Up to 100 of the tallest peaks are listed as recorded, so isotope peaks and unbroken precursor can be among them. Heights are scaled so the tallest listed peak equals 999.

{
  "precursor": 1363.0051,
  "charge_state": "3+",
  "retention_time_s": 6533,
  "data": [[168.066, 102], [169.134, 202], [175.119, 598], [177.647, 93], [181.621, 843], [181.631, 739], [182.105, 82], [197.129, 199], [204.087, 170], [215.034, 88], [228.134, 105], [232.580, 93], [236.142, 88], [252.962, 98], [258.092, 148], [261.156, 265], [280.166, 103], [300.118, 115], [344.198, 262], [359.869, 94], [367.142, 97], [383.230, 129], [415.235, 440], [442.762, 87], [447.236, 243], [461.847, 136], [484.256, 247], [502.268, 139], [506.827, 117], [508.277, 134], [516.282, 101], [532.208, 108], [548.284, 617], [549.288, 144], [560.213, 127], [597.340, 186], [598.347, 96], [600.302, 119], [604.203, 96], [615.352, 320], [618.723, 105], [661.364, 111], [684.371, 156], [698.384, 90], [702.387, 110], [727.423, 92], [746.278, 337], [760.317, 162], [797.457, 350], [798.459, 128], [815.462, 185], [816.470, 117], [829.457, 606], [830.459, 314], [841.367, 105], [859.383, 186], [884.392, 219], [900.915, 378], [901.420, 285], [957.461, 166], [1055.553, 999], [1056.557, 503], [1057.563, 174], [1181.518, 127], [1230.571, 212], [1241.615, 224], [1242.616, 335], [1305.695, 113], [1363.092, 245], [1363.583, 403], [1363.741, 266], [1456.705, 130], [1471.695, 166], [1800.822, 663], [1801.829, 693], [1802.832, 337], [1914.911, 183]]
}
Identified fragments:
m/z 261.156: y2 +NK
m/z 447.236: y3 +W
m/z 548.284: y4 +T
m/z 661.364: y5 +I
m/z 829.457: y7 +PA
m/z 415.235: y7²⁺
m/z 1055.553: y9 +PE
m/z 1241.615: y11 +GE
m/z 1456.705: y13 +SQ
m/z 1800.822: y16 +PC(+57.02)S
m/z 900.915: y16²⁺
m/z 957.461: y17²⁺ +L
m/z 615.352: b6
m/z 702.387: b7 +S
m/z 815.462: b8 +I
m/z 280.166: b3-H2O
m/z 597.340: b6-H2O
m/z 684.371: b7-H2O
m/z 797.457: b8-H2O
m/z 169.134: internal PV-CO
m/z 197.129: internal PV
m/z 228.134: internal VQ
m/z 258.092: internal PC(+57.02)
m/z 300.118: internal PSD
m/z 344.198: internal PVF
m/z 383.230: internal PAIT
m/z 502.268: internal PVFAS
m/z 508.277: internal PEPAI
m/z 532.208: internal PSDMT
m/z 560.213: internal PC(+57.02)SSQ
m/z 549.288: y4+i
m/z 598.347: b6-H2O+i
m/z 798.459: b8-H2O+i
m/z 816.470: b8+i
m/z 830.459: y7+i
m/z 901.420: y16²⁺+i
m/z 1056.557: y9+i
m/z 1057.563: y9+2i
m/z 1242.616: y11+i
m/z 1801.829: y16+i
m/z 1802.832: y16+2i
Matches:
  VTPVFASIPSDMTVEVGTNVQLPC(+57.02)SSQGEPEPAITWNK at M+1 (good)
PTMs: carbamidomethylation on C24; Chemical formula: C179H281N45O60S2; Explained intensity: 61%; Bonds covered: 13 of 37; Organism: Cricetulus griseus; Measured neutral mass: 4085.993 Da (M+1 peak); Order taken from the database: V1-A6, P9-Q21, P23-S25, S26-Q27, G28-E29, P30-E31, P32-A33, N37-K38

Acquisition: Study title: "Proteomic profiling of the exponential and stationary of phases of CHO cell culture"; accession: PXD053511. The sample was taken from Cricetulus griseus. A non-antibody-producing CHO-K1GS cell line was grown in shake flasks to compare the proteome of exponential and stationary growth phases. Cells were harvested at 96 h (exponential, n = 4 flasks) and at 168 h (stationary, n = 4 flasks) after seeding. Cells treated briefly with cycloheximide, pelleted, RIPA lysis with sonication, semi-automated SP3 tryptic digestion; nano-LC C18 (50 cm PepMap) 140 min gradient, Orbitrap Eclipse positive-mode DDA with HCD, Orbitrap MS2. Experimental condition: strain: CHO-K1GS (non-antibody producing); material: cell pellet; medium: CD FortiCHO with 4 mM L-glutamine; treatment: cycloheximide before harvest; dose: 100 µg/ml for 5 min; time: 96 h (exponential phase). The digesting enzyme was trypsin. Precursors were fragmented using HCD; instrument: Orbitrap Eclipse.